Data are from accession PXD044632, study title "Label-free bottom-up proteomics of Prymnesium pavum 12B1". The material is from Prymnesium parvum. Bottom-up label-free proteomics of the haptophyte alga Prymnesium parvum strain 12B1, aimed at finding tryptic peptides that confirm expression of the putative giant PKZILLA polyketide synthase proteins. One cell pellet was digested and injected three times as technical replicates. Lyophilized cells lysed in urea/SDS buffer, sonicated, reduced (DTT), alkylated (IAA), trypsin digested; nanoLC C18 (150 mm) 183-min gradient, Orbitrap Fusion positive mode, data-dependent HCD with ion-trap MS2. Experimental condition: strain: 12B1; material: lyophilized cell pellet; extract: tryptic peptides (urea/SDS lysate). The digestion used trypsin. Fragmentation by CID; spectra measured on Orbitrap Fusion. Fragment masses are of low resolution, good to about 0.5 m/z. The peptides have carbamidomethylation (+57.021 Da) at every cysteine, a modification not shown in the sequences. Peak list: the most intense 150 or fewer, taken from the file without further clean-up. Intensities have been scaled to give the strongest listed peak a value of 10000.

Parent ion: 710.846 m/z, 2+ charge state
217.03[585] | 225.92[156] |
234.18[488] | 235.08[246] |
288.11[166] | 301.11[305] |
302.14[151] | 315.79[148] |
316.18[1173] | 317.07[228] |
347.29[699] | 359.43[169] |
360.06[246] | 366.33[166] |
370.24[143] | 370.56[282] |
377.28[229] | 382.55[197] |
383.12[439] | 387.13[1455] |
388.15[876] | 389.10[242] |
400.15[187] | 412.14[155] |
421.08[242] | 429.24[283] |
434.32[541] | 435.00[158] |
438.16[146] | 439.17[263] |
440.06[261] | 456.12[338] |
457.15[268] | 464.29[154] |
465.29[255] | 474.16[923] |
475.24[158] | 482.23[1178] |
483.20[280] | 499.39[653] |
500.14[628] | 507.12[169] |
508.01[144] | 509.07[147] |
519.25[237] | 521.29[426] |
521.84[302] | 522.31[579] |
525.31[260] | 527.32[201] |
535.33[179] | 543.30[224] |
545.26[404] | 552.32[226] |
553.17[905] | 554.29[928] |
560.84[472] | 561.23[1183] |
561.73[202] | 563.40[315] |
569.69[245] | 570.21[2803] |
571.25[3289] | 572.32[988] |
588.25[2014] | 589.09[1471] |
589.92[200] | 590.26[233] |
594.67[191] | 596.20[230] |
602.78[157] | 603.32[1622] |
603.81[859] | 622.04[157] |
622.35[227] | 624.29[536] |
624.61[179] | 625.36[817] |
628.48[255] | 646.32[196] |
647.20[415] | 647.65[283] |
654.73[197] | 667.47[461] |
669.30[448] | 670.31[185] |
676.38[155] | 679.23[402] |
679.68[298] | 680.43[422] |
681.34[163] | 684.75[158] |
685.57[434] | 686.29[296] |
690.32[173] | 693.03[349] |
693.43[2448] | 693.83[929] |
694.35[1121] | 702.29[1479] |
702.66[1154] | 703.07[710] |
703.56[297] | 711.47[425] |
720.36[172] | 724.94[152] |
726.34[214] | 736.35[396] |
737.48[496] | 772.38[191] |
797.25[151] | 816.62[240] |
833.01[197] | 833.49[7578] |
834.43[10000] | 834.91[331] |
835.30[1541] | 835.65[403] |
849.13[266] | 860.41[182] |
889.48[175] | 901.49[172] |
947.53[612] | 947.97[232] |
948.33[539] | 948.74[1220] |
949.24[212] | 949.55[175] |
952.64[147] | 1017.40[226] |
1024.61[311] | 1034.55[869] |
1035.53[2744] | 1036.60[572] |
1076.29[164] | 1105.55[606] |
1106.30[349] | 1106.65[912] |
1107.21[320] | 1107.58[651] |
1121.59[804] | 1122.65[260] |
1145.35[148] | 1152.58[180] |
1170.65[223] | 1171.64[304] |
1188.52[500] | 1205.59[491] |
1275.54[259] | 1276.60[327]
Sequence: SEVASNPGGTSSLSK (prob. 0.99)
Monoisotopic mass: 1419.6842 Da
Share of listed intensity explained: 31%
Bond coverage: 11 of 14
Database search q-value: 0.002
Taxon: Prymnesium parvum
Stretches of unproven order: S1-E2, S14-K15
Ion assignments:
- 234.18: y2
- 347.29: y3
- 434.32: y4
- 521.29: y5
- 622.35: y6
- 736.35: y8
- 833.49: y9
- 947.53: y10
- 1034.55: y11
- 1105.55: y12
- 553.17: y12 2+
- 217.03: b2
- 316.18: b3
- 387.13: b4
- 474.16: b5
- 588.25: b6
- 456.12: b5-H2O
- 570.21: b6-H2O
- 571.25: b6-NH3
- 702.66: p-NH3 2+
- 475.24: b5 13C
- 572.32: b6-NH3 13C